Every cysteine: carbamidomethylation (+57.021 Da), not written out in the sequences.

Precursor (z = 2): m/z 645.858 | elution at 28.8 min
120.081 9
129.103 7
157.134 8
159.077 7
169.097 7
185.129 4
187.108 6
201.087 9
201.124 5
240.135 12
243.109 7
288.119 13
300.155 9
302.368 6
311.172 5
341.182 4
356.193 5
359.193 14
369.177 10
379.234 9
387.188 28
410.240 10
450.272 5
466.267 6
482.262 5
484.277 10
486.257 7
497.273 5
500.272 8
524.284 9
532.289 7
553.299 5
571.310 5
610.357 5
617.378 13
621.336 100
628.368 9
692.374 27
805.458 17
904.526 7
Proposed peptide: VSAEVLAPPAISH
Estimated probability: 0.50
Alternatives: VSAEVLAPPALSH, probability 0.50
Precursor neutral mass: 1289.701 Da
Peak annotations, assuming the first:
120.081 9 unassigned
129.103 7 unassigned
157.134 8 internal LA-28
159.077 7 internal SA
169.097 7 b2-18
185.129 4 internal LA
187.108 6 b2
201.087 9 internal AE
201.124 5 internal IS
240.135 12 b3-18
243.109 7 y2
288.119 13 internal SAE
300.155 9 internal AEV
302.368 6 unassigned
311.172 5 y6^2
341.182 4 unassigned
356.193 5 y3
359.193 14 a4
369.177 10 b4-18
379.234 9 internal LAPP
387.188 28 b4
410.240 10 unassigned
450.272 5 unassigned
466.267 6 internal PPAIS
482.262 5 unassigned
484.277 10 unassigned
486.257 7 b5
497.273 5 unassigned
500.272 8 unassigned
524.284 9 y5
532.289 7 unassigned
553.299 5 unassigned
571.310 5 unassigned
610.357 5 unassigned
617.378 13 unassigned
621.336 100 y6
628.368 9 unassigned
692.374 27 y7
805.458 17 y8
904.526 7 y9

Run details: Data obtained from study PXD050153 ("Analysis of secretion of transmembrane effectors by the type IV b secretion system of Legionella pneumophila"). The sample was prepared from Legionella pneumophila. Enzyme: trypsin. Mass spectrometer: Q Exactive. Fragmentation method: HCD.